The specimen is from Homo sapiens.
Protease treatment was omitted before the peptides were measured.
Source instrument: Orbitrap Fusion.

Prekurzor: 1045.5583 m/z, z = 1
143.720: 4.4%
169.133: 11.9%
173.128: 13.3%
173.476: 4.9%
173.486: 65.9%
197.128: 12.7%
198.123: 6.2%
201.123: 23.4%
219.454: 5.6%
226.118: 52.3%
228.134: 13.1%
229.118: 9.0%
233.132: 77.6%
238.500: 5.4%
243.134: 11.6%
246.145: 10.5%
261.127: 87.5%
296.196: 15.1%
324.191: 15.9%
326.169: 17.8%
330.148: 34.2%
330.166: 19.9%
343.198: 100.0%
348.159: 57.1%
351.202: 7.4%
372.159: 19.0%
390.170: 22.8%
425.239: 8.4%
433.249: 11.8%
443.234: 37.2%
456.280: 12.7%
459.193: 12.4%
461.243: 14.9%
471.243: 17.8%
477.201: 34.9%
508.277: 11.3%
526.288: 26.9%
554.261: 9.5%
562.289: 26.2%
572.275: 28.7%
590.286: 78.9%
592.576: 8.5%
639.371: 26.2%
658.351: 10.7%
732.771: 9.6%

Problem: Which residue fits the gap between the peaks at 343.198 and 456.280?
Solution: The gap equals 113.082 and corresponds to leucine or isoleucine (L/I), which has a residue mass of 113.084.

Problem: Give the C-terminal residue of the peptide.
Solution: Valine (V).

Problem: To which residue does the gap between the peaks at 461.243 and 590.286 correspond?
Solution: Taking the difference yields 129.043, in agreement with glutamate (E), residue mass 129.043.

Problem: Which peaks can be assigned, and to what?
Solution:
246.145: y2 +QV
343.198: y3 +P
456.280: y4 +I
261.127: b2 +M[+15.9949]I
348.159: b3 +S
461.243: b4 +L
590.286: b5 +E
228.134: y2-H2O
197.128: b2-CH4SO
443.234: b4-H2O
526.288: b5-CH4SO
572.275: b5-H2O
639.371: b6-CH4SO
233.132: a2
433.249: a4
562.289: a5
173.128: IS-CO internal
198.123: PQ-CO internal
201.123: IS internal
226.118: PQ internal
243.134: LE internal
330.166: SLE internal

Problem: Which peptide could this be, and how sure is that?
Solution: M[+15.9949]ISLEIPQV - 0.99